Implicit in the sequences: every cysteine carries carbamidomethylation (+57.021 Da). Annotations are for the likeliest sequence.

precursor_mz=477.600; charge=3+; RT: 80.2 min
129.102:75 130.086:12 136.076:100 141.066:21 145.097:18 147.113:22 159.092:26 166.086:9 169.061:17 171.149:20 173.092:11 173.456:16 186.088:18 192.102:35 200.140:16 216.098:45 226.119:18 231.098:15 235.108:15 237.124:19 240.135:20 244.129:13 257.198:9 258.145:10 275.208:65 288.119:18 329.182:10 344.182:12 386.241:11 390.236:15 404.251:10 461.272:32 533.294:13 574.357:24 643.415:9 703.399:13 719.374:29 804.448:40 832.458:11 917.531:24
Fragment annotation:
  129.10 y1-H2O
  130.09 y1-NH3
  147.11 y1
  169.06 b2-NH3
  186.09 b2
  257.20 y2-H2O
  275.21 y2
  329.18 internal-TNI
  344.18 internal-LTE
  390.24 y3
  461.27 y4
  574.36 y5
  703.40 y6
  804.45 y7
  917.53 y8
Suggested sequence: ANTNILTEIADKK
Confidence: 99%
Calculated mass: 1429.7777 Da
Neutral mass: 1429.778 Da
Likely interfering peptide: YTADFLWEEKK, charge 3, m/z 477.24; its peaks: y3 404.25, y4 533.29, y5 719.37, y6 832.46

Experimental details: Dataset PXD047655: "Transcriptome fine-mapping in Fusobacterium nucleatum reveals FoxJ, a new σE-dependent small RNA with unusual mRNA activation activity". The material is from Fusobacterium nucleatum subsp. nucleatum ATCC 23726. Cleaved with trypsin. Instrument: Orbitrap Fusion; fragmentation: HCD.